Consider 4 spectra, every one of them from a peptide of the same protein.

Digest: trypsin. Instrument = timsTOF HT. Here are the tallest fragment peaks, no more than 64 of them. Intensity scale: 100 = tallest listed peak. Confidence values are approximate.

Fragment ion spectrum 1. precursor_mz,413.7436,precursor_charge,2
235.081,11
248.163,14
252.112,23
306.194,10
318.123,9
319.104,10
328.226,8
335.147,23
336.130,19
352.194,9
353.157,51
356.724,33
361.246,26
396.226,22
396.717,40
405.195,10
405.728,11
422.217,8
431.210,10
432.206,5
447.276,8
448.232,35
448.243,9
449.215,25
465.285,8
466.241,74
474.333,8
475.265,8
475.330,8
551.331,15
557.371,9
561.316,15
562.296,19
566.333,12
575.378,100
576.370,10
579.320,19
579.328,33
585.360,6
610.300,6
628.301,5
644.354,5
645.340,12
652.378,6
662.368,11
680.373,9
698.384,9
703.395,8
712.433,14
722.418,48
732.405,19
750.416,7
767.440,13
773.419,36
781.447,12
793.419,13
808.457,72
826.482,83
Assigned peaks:
  248.16 y2
  361.25 y3
  474.33 y4
  575.38 y5
  712.43 y6
  356.72 y6^2+
  252.11 b2
  353.16 b3
  466.24 b4
  579.33 b5
  680.37 b6
  557.37 y5-18
  235.08 b2-17
  335.15 b3-18
  336.13 b3-17
  448.23 b4-18
  449.22 b4-17
  561.32 b5-18
  562.30 b5-17
  662.37 b6-18
  551.33 a5
  652.38 a6
  826.48 parent
  328.23 internal TLI
  465.29 internal HTLI
What it could be:
1. NHTLITK	firm

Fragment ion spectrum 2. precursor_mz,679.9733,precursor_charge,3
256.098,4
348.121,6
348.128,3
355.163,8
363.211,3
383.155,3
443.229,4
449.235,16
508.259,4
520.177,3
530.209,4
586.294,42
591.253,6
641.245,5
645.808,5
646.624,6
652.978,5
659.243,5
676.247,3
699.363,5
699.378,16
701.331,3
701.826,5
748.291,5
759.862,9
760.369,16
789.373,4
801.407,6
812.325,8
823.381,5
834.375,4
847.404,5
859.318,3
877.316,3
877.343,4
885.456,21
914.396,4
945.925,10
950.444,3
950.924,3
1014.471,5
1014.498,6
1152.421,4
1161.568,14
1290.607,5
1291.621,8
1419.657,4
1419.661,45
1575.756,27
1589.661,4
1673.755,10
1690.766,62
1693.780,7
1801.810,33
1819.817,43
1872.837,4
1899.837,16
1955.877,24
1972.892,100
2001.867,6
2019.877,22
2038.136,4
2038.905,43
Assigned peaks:
  449.24 y5
  586.29 y6
  699.38 y7
  885.46 y8
  443.23 y8^2+
  1014.50 y9
  1161.57 y10
  1290.61 y11
  645.81 y11^2+
  1419.66 y12
  759.86 y13^2+
  1575.76 y14
  1690.77 y15
  1819.82 y16
  945.93 y17^2+
  348.12 b3
  520.18 b5
  748.29 b7
  877.32 b8
  1589.66 b13
  701.33 y12-18^2+
  701.83 y12-17^2+
  1673.76 y15-17
  1801.81 y16-18
  1872.84 y17-18
  859.32 b8-18
  760.37 y13^2+ isotope
What it could be:
1. M(ox)AEN(deam)GVEEFEWLHSSAGK	good

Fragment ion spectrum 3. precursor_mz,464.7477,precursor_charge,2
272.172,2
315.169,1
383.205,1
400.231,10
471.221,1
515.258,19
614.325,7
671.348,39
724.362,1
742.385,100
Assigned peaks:
  272.17 y2
  400.23 y3
  515.26 y4
  614.33 y5
  671.35 y6
  742.39 y7
  315.17 b4
  383.21 y3-17
What it could be:
1. SVAGVDQPR	firm

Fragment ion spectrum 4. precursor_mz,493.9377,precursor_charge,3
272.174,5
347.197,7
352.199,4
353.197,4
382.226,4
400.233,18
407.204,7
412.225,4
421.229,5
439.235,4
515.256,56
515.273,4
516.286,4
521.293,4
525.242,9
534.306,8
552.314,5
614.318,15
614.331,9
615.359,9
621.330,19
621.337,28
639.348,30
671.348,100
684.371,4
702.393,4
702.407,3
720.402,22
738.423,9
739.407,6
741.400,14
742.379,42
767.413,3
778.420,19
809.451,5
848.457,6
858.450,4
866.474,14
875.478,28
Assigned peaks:
  272.17 y2
  400.23 y3
  515.26 y4
  614.33 y5
  671.35 y6
  742.38 y7
  421.23 y8^2+
  521.29 y10^2+
  352.20 b3
  439.24 b4
  552.31 b5
  639.35 b6
  738.42 b7
  809.45 b8
  866.47 b9
  412.23 y8-18^2+
  534.31 b5-18
  621.34 b6-18
  720.40 b7-18
  848.46 b9-18
What it could be:
1. TLHSLSVAGVDQPR	firm

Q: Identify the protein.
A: Minor capsid protein (A0A6M4B9U3, Pseudomonas phage).

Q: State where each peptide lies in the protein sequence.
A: TLHSLSVAGVDQPR (113-126), SVAGVDQPR (118-126), NHTLITK (144-150), MAENGVEEFEWLHSSAGK (215-232).

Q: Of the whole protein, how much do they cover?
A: Coverage = 39/278 residues = 14%.